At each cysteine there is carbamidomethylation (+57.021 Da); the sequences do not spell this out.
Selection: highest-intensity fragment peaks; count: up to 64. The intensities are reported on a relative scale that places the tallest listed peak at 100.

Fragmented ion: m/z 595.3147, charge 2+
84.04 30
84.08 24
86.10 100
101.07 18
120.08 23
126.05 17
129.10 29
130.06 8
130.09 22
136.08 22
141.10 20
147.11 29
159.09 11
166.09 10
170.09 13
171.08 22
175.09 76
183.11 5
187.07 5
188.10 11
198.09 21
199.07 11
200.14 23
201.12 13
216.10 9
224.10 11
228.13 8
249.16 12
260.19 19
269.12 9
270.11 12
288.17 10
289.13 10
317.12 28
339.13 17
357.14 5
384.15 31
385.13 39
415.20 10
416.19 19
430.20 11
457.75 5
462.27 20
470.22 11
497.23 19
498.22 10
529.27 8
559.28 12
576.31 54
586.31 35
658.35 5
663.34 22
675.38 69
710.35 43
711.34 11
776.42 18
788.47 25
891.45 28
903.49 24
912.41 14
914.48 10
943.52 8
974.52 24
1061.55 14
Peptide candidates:
#1 QSADIVNW(+15.99)LK (confidence 0.90)
Mods: oxidation on W8; Calculated monoisotopic mass: 1188.6139 Da; Error: +0.8 ppm; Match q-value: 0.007; Protein match: Protein disulfide-isomerase (MEDL_49254, A0A8S3TYR7); Taxon: Mytilus edulis; Neutral mass: 1188.615 Da
Peak annotations: 84.04 (imm(Q-NH3)), 84.08 (imm(K-NH3)), 86.10 (imm(L/I)), 101.07 (a1+), 129.10 (y1-H2O+), 130.09 (y1-NH3+), 147.11 (y1+), 159.09 (imm(W)), 187.07 (AD internal), 188.10 (a2+), 198.09 (b2-H2O+), 199.07 (b2-NH3+), 216.10 (b2+), 260.19 (y2+), 269.12 (b3-H2O+), 270.11 (b3-NH3+), 289.13 (NW(+15.99)-CO internal), 317.12 (NW(+15.99) internal), 384.15 (b4-H2O+), 385.13 (b4-NH3+), 416.19 (VNW(+15.99) internal), 430.20 (NW(+15.99)L internal), 462.27 (y3+), 497.23 (b5-H2O+), 498.22 (b5-NH3+), 529.27 (IVNW(+15.99) internal), 559.28 (y4-NH3+), 576.31 (y4+), 586.31 (precursor-H2O++), 658.35 (y5-NH3+), 675.38 (y5+), 710.35 (b7-H2O+), 788.47 (y6+), 903.49 (y7+), 912.41 (b8-H2O+), 974.52 (y8+), 1061.55 (y9+)

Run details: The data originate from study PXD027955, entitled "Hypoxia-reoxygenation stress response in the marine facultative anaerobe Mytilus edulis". The sample is from Mytilus edulis. Sample conditions: material: digestive gland mitochondria; extract: phosphoprotein enrichment; treatment: hypoxia-reoxygenation (10 min anoxia, 15 min reoxygenation). Proteolysis: trypsin. Spectra were acquired on Q Exactive.